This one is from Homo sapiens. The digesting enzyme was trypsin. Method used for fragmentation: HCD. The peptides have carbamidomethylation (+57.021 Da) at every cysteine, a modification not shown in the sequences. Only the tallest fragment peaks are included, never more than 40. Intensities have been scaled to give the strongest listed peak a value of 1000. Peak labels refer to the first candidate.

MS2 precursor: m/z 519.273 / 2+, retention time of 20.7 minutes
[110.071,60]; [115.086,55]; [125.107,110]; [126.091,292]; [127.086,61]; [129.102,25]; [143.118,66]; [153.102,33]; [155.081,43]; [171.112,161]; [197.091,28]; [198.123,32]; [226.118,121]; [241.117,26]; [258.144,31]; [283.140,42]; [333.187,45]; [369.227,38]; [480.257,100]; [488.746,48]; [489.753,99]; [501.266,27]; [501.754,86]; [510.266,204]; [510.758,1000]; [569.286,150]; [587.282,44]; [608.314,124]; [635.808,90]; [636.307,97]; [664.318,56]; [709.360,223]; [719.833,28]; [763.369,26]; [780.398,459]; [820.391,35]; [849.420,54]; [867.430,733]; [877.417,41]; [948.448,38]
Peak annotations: 333.187 is y3 +TGR; 480.257 is y4 +F; 608.314 is y5 +Q; 709.360 is y6 +T; 780.398 is y7 +A; 867.430 is y8 +S; 171.112 is b1 +[Acetyl]-K; 258.144 is b2 +S; 763.369 is y7-NH3; 849.420 is y8-H2O; 241.117 is b2-NH3; 143.118 is a1; 510.266 is p-H2O++; 510.758 is p-NH3++
Proposed peptide: [Acetyl]-KSATQFTGR
P(correct): 0.99
Close rivals: none
Molecular formula: C44H72N14O15; Share of listed intensity explained: 65%; Bond coverage: 6 of 8; Protein match: NAD(P)H-hydrate epimerase (NAXE, Q8NCW5); Protein positions: 246-254; Organism: Homo sapiens; Precursor neutral mass: 1036.531 Da; Residues whose order the peaks leave open: T7-R9